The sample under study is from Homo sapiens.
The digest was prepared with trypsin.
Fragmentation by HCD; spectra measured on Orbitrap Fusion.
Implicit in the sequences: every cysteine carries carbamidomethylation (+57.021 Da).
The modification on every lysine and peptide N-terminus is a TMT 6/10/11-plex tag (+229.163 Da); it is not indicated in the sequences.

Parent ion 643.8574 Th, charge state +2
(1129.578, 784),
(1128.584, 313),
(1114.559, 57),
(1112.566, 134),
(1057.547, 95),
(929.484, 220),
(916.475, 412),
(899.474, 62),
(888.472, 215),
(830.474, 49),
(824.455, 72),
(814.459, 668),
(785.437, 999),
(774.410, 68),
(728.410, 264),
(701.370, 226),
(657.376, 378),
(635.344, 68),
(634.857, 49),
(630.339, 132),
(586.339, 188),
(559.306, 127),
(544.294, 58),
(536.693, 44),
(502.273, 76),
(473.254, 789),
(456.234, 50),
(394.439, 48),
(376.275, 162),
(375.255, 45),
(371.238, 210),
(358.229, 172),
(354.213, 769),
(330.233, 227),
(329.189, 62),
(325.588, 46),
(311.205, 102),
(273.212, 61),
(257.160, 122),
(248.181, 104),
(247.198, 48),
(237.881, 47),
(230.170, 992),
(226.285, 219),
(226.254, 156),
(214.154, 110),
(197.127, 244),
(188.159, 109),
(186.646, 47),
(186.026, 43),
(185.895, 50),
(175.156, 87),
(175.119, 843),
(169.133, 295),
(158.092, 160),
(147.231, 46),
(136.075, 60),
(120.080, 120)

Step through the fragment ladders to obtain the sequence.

The precursor, m/z 643.8574 with charge state 2+, has neutral mass 1285.700 Da.

In the y series, reading runs from the C-terminus and begins at water plus a proton (19.018):
y1 175.119: +156.101 = R
y3 371.238: +196.119 = possibly P + V (order not shown)
y4 502.273: +131.035 = M
y5 559.306: +57.033 = G
y6 630.339: +71.033 = A
y7 701.370: +71.031 = A
y8 814.459: +113.089 = L/I
y9 929.484: +115.025 = D
Final y -> MH+: 357.22 = Q with the terminal +229.16

b fragments, read from the N-terminus, starting with one proton (1.007):
b1 358.229: +357.222 = Q with the terminal +229.16
b2 473.254: +115.025 = D
b3 586.339: +113.085 = L/I
b4 657.376: +71.037 = A
b5 728.410: +71.034 = A
b6 785.437: +57.027 = G
b7 916.475: +131.038 = M
Delta (MH+ - H2O - last b): 352.22 = unidentified residues

So far the sequence reads QDLAAGM{196.119}R, with masses in place of the unread parts. L is written for L/I.

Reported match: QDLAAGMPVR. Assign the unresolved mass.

Gap 196.119 -> PV (196.121)
Peptide mass: 1285.702 Da (calculated).

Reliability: 99%
Fragment assignments: 158.092 y1-NH3, 169.133 int(PV-CO), 175.119 y1, 197.127 int(PV), 230.170 whole tag, 257.160 y2-NH3, 330.233 a1, 354.213 y3-NH3, 358.229 b1, 371.238 y3, 456.234 b2-NH3, 473.254 b2, 502.273 y4, 559.306 y5, 586.339 b3, 630.339 y6, 634.857 prec-H2O²⁺, 635.344 prec-NH3²⁺, 657.376 b4, 701.370 y7, 728.410 b5, 785.437 b6, 814.459 y8, 916.475 b7, 929.484 y9